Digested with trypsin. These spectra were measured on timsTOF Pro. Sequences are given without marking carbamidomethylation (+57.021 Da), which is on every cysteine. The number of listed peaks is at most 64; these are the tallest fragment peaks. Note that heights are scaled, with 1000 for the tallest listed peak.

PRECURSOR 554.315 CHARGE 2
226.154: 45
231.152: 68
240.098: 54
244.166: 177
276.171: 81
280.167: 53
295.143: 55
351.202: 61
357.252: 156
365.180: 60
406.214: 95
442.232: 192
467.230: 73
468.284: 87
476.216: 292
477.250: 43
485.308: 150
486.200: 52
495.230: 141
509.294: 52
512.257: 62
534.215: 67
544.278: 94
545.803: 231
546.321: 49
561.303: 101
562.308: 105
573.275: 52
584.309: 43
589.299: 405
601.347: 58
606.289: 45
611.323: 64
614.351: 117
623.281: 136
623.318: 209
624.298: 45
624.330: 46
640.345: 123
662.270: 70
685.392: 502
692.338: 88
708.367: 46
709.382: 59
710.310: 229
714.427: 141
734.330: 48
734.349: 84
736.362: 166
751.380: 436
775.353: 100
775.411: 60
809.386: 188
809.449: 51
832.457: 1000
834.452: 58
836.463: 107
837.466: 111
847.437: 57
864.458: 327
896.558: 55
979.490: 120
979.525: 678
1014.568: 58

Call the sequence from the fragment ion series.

At charge 2+, a precursor m/z of 554.315 gives a neutral mass of 1106.615 Da.

y series | from C-terminus | start H2O + H+ (19.018):
y2 244.166: +225.148 = tentatively K + P, order unknown
y3 357.252: +113.086 = L/I
y4 485.308: +128.056 = Q
y5 614.351: +129.043 = E
y6 685.392: +71.041 = A
y7 832.457: +147.065 = F
y8 979.525: +147.068 = F
Step from the last y ion to MH+: 128.10 = K

In the b series, reading runs from the N-terminus and begins at a proton (1.007):
b2 276.171: +275.164 = tentatively F + K, order unknown
b ion 623.318: +347.147 = an unread stretch
b ion 751.380: +128.062 = Q
b ion 864.458: +113.078 = L/I
Final b -> MH+ less water: 225.15 = tentatively K + P, order unknown

These singly charged ions give only part of the sequence: KFFAEQL{225.148}. I and L are not distinguished.

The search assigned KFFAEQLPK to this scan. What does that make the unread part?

Gap 225.148 -> PK (225.148)
Calculated mass 1106.612 Da; observed 1106.615 Da.

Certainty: almost certain, 99%
Annotated peaks: [(832.457, "y7"), (979.525, "y8"), (685.392, "y6"), (751.380, "b6"), (864.458, "b7"), (476.216, "int. FAEQ"), (545.803, "prec-NH3(2+)"), (623.318, "b5"), (442.232, "int. AEQL"), (244.166, "y2"), (357.252, "y3"), (485.308, "y4"), (614.351, "y5"), (837.466, "a7+i"), (836.463, "a7"), (406.214, "b3-NH3"), (468.284, "y4-NH3"), (734.349, "b6-NH3"), (276.171, "b2"), (847.437, "b7-NH3"), (295.143, "int. FF"), (226.154, "y2-H2O"), (606.289, "b5-NH3"), (477.250, "b4-NH3")]